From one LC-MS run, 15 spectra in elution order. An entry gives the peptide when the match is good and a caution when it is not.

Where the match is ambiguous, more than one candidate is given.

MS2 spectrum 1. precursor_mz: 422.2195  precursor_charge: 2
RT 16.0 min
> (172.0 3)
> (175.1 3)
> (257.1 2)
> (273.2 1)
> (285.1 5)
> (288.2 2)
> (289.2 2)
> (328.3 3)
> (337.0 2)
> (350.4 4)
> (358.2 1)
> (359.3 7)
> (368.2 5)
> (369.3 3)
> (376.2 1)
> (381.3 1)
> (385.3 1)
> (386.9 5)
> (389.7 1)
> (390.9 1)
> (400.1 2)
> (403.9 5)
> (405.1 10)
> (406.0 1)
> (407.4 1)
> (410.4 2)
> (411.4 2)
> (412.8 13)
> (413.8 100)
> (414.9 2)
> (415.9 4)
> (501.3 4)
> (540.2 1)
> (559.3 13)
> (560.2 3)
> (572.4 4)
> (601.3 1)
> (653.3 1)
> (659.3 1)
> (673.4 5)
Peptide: no peptide assigned
Precursor neutral mass: 842.424 Da

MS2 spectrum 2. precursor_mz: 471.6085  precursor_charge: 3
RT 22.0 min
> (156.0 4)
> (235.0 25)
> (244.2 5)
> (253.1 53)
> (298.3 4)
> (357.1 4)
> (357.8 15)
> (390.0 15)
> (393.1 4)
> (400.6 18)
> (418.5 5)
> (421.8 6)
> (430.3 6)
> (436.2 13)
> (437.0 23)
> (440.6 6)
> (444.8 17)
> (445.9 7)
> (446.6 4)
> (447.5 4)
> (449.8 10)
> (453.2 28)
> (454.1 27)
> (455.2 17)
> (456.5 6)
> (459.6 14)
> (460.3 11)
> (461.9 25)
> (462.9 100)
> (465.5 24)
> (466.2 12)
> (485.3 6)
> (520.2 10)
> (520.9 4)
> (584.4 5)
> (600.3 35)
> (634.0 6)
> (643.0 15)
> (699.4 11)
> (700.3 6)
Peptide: KVNEIDTQLKPK 75% or other 25%
Precursor neutral mass: 1411.804 Da
Fragment assignments:
- y8-H2O²⁺, 462.9
- b4-H2O, 453.2
- b7²⁺, 400.6
- y6²⁺, 357.8
- y11²⁺, 643.0
- b6, 699.4
- b6 isotope, 700.3
- y4, 485.3
- b5, 584.4
- y2, 244.2

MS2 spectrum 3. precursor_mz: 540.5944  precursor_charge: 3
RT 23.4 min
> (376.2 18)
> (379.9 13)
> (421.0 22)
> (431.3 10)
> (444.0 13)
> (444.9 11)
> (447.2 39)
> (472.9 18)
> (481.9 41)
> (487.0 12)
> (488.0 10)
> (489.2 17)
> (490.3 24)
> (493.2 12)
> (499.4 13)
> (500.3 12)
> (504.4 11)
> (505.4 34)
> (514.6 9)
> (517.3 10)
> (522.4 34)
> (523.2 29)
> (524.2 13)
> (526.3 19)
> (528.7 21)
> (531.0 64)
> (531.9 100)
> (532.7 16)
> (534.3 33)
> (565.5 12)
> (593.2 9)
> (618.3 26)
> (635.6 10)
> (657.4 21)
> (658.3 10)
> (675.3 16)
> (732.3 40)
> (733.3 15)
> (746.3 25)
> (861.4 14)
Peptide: DKEGQVTEGGQDSIR via the M+1 peak 90%
Monoisotopic mass: 1617.7594 Da; Cleavages seen: 7 of 14; Precursor neutral mass: 1618.761 Da (M+1 peak)
Fragment assignments:
- y10²⁺, 531.0
- y9²⁺, 481.9
- y7, 732.3
- p-H2O³⁺, 534.3
- y5, 618.3
- y4, 490.3
- b9²⁺ or y9-H2O²⁺, 472.9
- y6, 675.3
- y7 isotope, 733.3
- y8, 861.4
- b7²⁺, 379.9
- b11²⁺, 565.5
- y8²⁺, 431.3

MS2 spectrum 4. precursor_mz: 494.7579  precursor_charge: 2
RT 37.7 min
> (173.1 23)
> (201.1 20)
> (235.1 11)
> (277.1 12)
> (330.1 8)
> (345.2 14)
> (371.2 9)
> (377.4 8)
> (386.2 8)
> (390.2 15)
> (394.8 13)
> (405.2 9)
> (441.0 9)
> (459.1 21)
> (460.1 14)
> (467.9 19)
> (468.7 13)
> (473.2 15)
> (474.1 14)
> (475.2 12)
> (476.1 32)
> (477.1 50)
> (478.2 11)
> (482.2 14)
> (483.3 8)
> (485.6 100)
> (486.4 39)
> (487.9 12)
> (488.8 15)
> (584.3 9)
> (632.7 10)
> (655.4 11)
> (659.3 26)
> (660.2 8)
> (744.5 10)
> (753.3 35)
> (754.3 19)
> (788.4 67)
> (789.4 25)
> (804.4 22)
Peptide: SLEWQTPK 65% or other 35%
Precursor neutral mass: 987.501 Da
Fragment assignments:
- p-H2O²⁺, 485.6
- y6, 788.4
- y5, 659.3
- y6 isotope, 789.4
- a2, 173.1
- b2, 201.1
- y4, 473.2
- y3, 345.2
- y6²⁺, 394.8
- y5 isotope, 660.2
- b3, 330.1

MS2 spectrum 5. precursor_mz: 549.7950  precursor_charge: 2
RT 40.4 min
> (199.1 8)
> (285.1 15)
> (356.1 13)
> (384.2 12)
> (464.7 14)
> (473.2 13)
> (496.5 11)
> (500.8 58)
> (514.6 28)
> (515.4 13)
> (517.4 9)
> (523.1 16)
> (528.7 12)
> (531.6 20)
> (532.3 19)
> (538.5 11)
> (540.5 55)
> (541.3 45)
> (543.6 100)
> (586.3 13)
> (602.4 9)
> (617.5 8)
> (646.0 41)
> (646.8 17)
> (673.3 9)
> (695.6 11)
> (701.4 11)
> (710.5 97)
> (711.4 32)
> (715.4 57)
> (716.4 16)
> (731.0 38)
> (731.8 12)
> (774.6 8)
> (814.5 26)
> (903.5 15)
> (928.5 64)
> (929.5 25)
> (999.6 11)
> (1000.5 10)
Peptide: VANVELYYK 50% or VANVEIYYK 50%
Precursor neutral mass: 1097.575 Da
Fragment assignments for the leading candidate:
- y7, 928.5
- y5, 715.4
- p-H2O²⁺, 540.5
- y6, 814.5
- y7 isotope, 929.5
- y5 isotope, 716.4
- b3, 285.1
- y7²⁺, 464.7
- y4, 586.3
- y3, 473.2
- b4, 384.2
- y8, 999.6

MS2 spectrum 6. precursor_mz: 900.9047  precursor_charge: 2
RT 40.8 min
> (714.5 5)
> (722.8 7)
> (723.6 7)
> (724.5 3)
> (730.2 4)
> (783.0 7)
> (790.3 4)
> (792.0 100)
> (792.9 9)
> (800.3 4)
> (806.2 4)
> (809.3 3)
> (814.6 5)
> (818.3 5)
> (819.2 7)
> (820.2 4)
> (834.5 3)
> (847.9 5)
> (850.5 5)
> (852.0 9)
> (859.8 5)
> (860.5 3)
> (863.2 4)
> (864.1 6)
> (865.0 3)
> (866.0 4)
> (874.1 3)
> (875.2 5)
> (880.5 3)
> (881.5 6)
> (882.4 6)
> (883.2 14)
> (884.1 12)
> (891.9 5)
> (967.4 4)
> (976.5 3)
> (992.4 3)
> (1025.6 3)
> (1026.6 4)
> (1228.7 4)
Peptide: FAPGGESYASGSEDGTIR 50% or other 50%
Precursor neutral mass: 1799.795 Da
Fragment assignments:
- y16²⁺, 792.0
- b10, 967.4
- y8, 834.5
- y10, 992.4
- b9, 880.5
- b8, 809.3

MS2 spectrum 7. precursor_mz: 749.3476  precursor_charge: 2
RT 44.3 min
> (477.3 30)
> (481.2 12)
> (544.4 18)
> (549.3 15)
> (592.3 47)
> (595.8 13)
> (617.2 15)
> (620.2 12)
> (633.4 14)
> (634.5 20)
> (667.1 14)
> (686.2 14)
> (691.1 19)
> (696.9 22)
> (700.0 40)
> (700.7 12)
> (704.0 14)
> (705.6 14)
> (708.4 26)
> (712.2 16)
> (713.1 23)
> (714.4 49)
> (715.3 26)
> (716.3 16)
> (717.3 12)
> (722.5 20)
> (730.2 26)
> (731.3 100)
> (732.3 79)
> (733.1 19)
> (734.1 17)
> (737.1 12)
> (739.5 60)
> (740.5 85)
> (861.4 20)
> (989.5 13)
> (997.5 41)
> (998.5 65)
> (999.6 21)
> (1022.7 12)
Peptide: EYSEQLGVDGC(+57.02)IK 80% or other 20%
Precursor neutral mass: 1496.681 Da
Fragment assignments:
- p-H2O²⁺, 740.5
- y5, 592.3
- y4, 477.3
- y8, 861.4
- y9, 989.5
- b5-NH3, 620.2
- a4, 481.2

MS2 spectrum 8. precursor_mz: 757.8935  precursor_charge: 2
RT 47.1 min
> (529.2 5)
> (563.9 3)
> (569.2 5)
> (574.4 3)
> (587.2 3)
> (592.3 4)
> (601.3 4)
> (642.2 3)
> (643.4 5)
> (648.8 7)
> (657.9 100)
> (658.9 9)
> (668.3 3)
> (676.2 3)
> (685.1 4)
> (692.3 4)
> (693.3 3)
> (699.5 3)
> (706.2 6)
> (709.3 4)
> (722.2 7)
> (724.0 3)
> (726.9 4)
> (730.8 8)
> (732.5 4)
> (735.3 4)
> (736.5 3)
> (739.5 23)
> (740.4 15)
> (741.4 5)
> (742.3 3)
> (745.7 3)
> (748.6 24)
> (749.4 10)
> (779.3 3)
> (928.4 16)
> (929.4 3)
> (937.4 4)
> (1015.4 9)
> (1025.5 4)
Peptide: SLPTTSPLDNSNLR 60% or other 40%
Precursor neutral mass: 1513.772 Da
Fragment assignments:
- y12²⁺, 657.9
- p-H2O²⁺, 748.6
- y8, 928.4
- y9, 1015.4
- b6-H2O, 569.2
- b6, 587.2
- b8-H2O, 779.3
- y8 isotope, 929.4

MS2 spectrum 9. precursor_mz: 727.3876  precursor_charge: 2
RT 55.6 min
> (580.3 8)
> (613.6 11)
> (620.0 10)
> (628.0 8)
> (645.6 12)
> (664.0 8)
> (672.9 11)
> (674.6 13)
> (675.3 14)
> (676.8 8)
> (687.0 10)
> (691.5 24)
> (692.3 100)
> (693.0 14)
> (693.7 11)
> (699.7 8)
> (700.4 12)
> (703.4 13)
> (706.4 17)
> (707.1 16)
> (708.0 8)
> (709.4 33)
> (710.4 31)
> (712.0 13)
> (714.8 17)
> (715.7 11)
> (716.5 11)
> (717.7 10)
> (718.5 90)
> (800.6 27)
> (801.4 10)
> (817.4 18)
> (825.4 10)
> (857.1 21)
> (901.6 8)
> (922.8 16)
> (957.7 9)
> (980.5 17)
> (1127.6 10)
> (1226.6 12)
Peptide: QVVFYGEQSVLGK 80% or other 20%
Precursor neutral mass: 1452.761 Da
Fragment assignments:
- p-H2O²⁺, 718.5
- y8, 817.4
- y9, 980.5
- y11, 1226.6
- y10, 1127.6

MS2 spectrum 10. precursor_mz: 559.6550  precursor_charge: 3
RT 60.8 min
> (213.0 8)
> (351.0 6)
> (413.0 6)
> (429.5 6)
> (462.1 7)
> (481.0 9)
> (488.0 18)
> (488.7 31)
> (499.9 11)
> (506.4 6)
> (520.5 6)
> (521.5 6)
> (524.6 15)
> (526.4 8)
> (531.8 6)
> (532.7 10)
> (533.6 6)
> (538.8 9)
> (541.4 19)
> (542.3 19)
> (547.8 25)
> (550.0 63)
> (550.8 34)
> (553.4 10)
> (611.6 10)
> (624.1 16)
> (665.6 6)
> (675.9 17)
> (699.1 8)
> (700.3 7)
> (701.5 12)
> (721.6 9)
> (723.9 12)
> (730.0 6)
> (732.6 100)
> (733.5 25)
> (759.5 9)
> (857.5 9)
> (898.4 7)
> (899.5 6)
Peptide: unknown
Precursor neutral mass: 1675.943 Da

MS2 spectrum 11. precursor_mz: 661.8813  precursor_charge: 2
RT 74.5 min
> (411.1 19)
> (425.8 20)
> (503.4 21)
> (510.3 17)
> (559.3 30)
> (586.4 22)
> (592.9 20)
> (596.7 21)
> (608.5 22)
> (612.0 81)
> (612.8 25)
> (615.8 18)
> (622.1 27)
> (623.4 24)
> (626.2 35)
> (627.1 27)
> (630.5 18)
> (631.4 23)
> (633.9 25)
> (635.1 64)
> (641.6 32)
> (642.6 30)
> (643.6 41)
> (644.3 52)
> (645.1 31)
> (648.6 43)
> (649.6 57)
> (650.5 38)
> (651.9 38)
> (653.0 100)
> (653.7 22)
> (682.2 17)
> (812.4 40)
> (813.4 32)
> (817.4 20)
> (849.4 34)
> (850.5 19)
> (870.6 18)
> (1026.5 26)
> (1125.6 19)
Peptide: unknown
Precursor neutral mass: 1321.748 Da

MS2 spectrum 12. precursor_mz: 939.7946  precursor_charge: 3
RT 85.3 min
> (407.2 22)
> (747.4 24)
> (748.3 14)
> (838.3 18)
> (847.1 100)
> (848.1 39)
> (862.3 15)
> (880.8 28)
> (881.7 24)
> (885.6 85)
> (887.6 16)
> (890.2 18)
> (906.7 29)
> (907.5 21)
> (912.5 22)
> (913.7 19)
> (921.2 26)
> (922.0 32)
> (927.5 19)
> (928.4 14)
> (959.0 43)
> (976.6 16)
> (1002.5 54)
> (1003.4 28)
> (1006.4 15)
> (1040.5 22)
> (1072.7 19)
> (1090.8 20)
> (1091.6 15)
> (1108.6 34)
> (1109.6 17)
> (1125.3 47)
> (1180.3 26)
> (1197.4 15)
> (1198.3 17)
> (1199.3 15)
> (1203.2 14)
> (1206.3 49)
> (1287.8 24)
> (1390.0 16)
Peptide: YEC(+57.02)AIGNFGLPQYGGTLQGWVVYPK 60% or other 40%
Precursor neutral mass: 2816.362 Da
Fragment assignments:
- y15²⁺, 847.1
- b22²⁺, 1206.3
- b10, 1125.3
- b17²⁺, 921.2
- b23²⁺, 1287.8
- b17-H2O²⁺, 912.5
- y3, 407.2
- y20²⁺, 1090.8
- y8 or b18-H2O²⁺, 976.6

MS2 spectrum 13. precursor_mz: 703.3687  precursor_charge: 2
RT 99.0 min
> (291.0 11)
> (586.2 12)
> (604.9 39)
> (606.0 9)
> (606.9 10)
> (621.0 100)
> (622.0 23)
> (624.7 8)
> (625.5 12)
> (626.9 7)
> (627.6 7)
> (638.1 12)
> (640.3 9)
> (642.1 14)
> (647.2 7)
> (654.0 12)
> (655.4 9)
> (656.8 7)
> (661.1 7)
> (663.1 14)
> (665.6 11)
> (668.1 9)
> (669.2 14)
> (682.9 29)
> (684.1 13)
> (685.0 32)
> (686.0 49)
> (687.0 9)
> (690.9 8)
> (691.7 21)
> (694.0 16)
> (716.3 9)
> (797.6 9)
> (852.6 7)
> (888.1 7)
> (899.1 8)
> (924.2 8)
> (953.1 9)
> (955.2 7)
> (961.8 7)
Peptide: no confident match
Precursor neutral mass: 1404.723 Da

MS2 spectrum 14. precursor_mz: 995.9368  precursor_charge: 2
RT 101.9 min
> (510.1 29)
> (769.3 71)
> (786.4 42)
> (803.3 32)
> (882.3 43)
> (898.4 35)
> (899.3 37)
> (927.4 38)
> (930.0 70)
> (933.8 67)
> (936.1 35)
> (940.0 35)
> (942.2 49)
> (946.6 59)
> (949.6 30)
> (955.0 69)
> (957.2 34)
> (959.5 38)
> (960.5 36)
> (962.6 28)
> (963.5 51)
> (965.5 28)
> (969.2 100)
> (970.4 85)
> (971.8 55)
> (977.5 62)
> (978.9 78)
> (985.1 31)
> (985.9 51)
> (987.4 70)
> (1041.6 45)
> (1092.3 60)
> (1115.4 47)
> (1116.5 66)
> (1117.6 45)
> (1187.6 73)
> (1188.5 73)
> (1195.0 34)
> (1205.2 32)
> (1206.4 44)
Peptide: no peptide assigned
Precursor neutral mass: 1989.859 Da

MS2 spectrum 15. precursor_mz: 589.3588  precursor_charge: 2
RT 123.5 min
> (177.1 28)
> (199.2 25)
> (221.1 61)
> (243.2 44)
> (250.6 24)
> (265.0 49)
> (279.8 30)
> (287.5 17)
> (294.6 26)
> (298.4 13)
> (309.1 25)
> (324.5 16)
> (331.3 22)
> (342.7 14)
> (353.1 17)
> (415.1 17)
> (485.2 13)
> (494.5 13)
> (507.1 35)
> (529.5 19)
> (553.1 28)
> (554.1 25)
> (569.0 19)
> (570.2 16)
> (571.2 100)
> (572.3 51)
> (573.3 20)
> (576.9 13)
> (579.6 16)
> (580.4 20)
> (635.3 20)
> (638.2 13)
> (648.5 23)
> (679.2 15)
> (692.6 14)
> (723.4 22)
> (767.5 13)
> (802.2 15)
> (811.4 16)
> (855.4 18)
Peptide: unidentified
Precursor neutral mass: 1176.703 Da

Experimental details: Digest: trypsin. The fragmentation method was CID. Fragments were measured at unit resolution, so match them within 0.5 m/z.